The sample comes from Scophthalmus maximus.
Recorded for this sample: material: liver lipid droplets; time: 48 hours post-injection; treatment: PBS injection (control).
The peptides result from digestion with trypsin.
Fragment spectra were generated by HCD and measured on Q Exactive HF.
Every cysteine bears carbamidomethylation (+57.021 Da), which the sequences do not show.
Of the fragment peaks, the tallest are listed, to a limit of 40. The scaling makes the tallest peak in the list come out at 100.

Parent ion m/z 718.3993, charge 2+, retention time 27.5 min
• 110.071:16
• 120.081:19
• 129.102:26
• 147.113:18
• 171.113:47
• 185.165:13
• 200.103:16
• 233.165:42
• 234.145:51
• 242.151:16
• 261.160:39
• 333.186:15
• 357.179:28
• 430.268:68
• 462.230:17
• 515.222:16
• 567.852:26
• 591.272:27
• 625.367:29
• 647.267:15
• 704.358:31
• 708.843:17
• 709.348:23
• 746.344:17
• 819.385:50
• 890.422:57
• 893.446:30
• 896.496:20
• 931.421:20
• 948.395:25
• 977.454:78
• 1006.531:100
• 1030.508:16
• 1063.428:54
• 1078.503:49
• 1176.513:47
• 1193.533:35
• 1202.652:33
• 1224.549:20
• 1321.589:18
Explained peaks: y1-H2O = 129.102 | y1 = 147.113 | y2 = 234.145 | y4 = 430.268 | b5 = 515.222 | y11++ = 567.852 | y12++ = 625.367 | b9 = 893.446 | b10 = 1006.531 | b12 = 1202.652
Best match: ADDGRPPALLPVSK
Est. probability: 99%
Other contenders: nothing close
Mods: none
Calculated monoisotopic mass: 1434.7831 Da
Precursor mass error: +0.7 ppm
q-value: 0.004
Source protein: Uncharacterized protein (F2P81_002321, A0A2U9AWJ7)
Protein positions: 51-64
Protein's organism: Scophthalmus maximus
Order taken from the database: A1-D2, G4-R5, P6-L9, P11-V12